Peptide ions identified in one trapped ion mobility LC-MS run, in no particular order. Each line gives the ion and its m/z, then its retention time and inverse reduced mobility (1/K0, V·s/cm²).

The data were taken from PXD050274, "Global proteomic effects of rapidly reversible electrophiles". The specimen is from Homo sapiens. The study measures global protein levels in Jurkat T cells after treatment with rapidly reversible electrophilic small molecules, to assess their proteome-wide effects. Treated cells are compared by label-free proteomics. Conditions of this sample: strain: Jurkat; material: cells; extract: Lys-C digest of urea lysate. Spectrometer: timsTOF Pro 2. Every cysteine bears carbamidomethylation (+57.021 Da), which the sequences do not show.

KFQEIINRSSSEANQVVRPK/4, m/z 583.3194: 24.4 min, 1/K0 0.866
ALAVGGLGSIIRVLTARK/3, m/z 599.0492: 44.4 min, 1/K0 0.912
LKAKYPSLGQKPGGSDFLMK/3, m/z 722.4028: 26.9 min, 1/K0 0.925
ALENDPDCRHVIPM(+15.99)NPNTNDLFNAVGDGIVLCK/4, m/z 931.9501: 39.1 min, 1/K0 1.047
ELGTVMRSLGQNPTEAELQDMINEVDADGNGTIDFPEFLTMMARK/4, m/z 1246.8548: 55.0 min, 1/K0 1.099
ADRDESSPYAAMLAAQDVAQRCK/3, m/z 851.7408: 31.7 min, 1/K0 1.108
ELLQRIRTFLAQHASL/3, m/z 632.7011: 43.7 min, 1/K0 0.850
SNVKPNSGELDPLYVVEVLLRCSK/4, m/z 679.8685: 50.6 min, 1/K0 0.921
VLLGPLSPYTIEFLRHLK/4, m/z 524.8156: 46.1 min, 1/K0 0.810
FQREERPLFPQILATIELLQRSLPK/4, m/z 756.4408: 52.5 min, 1/K0 1.009
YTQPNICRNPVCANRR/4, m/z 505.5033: 20.2 min, 1/K0 0.831
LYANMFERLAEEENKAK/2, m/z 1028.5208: 33.7 min, 1/K0 1.209
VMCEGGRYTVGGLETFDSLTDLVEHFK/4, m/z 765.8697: 48.2 min, 1/K0 0.980
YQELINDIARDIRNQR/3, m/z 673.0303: 34.9 min, 1/K0 0.912
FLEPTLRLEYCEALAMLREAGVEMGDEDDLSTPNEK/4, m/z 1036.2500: 52.2 min, 1/K0 0.988
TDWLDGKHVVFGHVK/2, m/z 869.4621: 28.8 min, 1/K0 1.124
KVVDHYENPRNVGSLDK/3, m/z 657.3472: 19.2 min, 1/K0 0.895
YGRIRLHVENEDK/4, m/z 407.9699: 18.5 min, 1/K0 0.752
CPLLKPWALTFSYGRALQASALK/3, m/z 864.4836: 42.5 min, 1/K0 1.133
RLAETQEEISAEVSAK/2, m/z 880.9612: 24.6 min, 1/K0 1.102
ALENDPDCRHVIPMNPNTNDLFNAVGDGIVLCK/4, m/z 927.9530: 41.1 min, 1/K0 1.039
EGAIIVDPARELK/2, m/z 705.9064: 29.4 min, 1/K0 1.048
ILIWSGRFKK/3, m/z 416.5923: 27.6 min, 1/K0 0.719
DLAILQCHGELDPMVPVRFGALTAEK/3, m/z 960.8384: 43.2 min, 1/K0 0.995
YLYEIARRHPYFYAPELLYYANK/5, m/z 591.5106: 38.7 min, 1/K0 0.912
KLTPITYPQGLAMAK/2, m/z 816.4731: 31.6 min, 1/K0 1.080
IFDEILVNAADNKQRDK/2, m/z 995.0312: 30.5 min, 1/K0 1.253
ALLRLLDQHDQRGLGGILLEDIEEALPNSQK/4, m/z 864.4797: 48.7 min, 1/K0 1.074
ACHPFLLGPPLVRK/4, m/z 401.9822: 30.7 min, 1/K0 0.741
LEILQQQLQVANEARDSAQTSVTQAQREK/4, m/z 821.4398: 34.3 min, 1/K0 1.043
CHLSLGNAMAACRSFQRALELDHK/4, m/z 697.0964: 34.1 min, 1/K0 0.956
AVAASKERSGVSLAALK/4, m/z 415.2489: 22.4 min, 1/K0 0.814
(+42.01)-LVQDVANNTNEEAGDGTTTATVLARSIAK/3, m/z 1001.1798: 41.8 min, 1/K0 1.222
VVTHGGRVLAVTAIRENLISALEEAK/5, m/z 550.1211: 39.4 min, 1/K0 0.911
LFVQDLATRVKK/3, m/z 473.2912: 28.2 min, 1/K0 0.756
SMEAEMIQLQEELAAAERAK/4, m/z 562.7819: 43.6 min, 1/K0 0.852
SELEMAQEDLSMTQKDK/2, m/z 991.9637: 29.5 min, 1/K0 1.222
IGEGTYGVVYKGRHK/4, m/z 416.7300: 18.7 min, 1/K0 0.727
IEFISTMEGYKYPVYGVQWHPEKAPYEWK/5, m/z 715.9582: 39.7 min, 1/K0 0.988
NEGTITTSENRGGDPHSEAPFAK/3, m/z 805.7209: 20.9 min, 1/K0 0.979
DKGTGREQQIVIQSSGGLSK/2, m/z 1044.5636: 22.6 min, 1/K0 1.178